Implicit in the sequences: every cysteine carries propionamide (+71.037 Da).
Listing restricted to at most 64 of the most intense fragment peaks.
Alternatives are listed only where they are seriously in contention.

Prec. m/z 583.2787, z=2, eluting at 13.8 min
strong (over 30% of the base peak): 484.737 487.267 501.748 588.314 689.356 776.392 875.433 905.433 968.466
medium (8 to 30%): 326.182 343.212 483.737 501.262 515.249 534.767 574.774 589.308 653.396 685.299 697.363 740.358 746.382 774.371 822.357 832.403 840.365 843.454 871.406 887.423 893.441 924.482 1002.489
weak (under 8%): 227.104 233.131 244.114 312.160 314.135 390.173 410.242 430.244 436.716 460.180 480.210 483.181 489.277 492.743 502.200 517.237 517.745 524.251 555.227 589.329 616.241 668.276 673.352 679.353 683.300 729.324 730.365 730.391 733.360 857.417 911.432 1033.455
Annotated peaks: 776.392 y8, 905.433 y9, 501.748 y10++, 588.314 y6, 689.356 y7, 487.267 y5, 1002.489 y10, 574.774 parent-NH3++, 887.423 y9-H2O, 326.182 y3-NH3, 343.212 y3, 233.131 a2, 314.135 int PES, 227.104 int PE, 430.244 y4, 492.743 y10-H2O++, 390.173 b3
Ranking: {"YPESTTGSPAR": "near certain"}
Mods: none; Elemental formula: C49H76N14O19; Backbone bonds with an ion: 8 of 10; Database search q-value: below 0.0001; Organism: Homo sapiens; Measured neutral mass: 1164.543 Da

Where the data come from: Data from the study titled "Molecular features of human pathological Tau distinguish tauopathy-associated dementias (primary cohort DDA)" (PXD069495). The origin of the sample is Homo sapiens. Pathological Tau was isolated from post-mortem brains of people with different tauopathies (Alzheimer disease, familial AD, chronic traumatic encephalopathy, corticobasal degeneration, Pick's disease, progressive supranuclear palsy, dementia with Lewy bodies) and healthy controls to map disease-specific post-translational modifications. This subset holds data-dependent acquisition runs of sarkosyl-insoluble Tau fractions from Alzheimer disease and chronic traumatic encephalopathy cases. Recorded for this sample: material: cerebral cortex; clinical group: Alzheimer disease; extract: sarkosyl-insoluble fraction. The proteins had been digested by trypsin. Which instrument? timsTOF Pro.